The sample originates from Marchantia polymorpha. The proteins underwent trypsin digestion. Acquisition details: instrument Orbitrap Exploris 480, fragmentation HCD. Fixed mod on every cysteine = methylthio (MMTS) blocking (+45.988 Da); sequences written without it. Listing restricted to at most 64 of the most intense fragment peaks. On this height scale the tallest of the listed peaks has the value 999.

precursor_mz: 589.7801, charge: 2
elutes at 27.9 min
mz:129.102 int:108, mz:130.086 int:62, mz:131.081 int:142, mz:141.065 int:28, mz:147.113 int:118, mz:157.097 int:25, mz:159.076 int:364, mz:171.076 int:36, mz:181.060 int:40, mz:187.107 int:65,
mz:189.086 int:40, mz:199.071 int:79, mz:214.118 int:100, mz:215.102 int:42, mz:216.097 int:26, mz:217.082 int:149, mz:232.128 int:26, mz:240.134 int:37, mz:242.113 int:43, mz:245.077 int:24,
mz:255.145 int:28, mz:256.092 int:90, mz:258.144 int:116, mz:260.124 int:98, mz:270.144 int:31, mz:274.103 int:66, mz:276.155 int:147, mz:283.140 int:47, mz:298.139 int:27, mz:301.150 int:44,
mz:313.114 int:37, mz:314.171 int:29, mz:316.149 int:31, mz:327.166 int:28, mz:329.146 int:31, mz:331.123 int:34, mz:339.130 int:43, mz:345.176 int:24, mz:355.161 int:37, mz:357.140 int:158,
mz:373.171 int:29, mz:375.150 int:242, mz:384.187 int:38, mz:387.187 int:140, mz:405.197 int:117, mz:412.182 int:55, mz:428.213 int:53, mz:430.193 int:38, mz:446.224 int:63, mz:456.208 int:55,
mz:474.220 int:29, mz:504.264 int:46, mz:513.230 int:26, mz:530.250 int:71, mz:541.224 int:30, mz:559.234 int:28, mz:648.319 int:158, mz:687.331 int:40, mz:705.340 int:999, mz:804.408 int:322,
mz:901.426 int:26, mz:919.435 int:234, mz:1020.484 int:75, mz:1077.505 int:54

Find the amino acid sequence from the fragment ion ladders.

The neutral mass calculated from the precursor m/z 589.7801 and charge 2+ is 1177.546 Da.

y ladder as read from the C-terminus, with water plus a proton (19.018) as the base:
y1 147.113: +128.095 = K
y2 276.155: +129.042 = E
y3 405.197: +129.042 = E
y4 504.264: +99.067 = V
y6 648.319: +144.055 = a gap that could be G + S
y7 705.340: +57.021 = G
y8 804.408: +99.068 = V
y9 919.435: +115.027 = D
y10 1020.484: +101.049 = T
y11 1077.505: +57.021 = G
From the last y ion to the whole peptide (MH+): 101.05 = T

b ions read from the N-terminal end; the starting point is a proton (1.007):
b2 159.076: +158.069 = a gap that could be A + S, or G + T
b3 260.124: +101.048 = T
b4 375.150: +115.026 = D
b5 474.220: +99.070 = V

Reading, N- to C-terminus: TGTDVG<144.055>VEEK (unresolved stretches are given as masses).

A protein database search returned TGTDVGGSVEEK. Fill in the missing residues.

144.055 = GS (calculated 144.053)
Whole peptide: calculated 1177.546 Da, measured 1177.546.

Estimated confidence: 99%
Peak assignments: {"y1-H2O": 129.10, "y1-NH3": 130.09, "a2": 131.08, "b2-H2O": 141.07, "y1": 147.11, "internal VG": 157.10, "b2": 159.08, "internal SV": 187.11, "internal TD-CO": 189.09, "internal TD-H2O": 199.07, "internal VGG": 214.12, "internal DV": 215.10, "internal TD": 217.08, "a3": 232.13, "b3-H2O": 242.11, "internal GTD-H2O": 256.09, "y2-H2O": 258.14, "b3": 260.12, "internal GTD": 274.10, "y2": 276.16, "internal VGGS": 301.15, "y6-NH3(2+)": 316.15, "internal DVGG": 329.15, "b4-H2O": 357.14, "internal GTDV": 373.17, "b4": 375.15, "y3-H2O": 387.19, "y3": 405.20, "a5": 446.22, "b5-H2O": 456.21, "b5": 474.22, "y4": 504.26, "b6-H2O": 513.23, "y11-H2O(2+)": 530.25, "y6": 648.32, "y7-H2O": 687.33, "y7": 705.34, "y8": 804.41, "y9-H2O": 901.43, "y9": 919.44, "y10": 1020.48, "y11": 1077.51}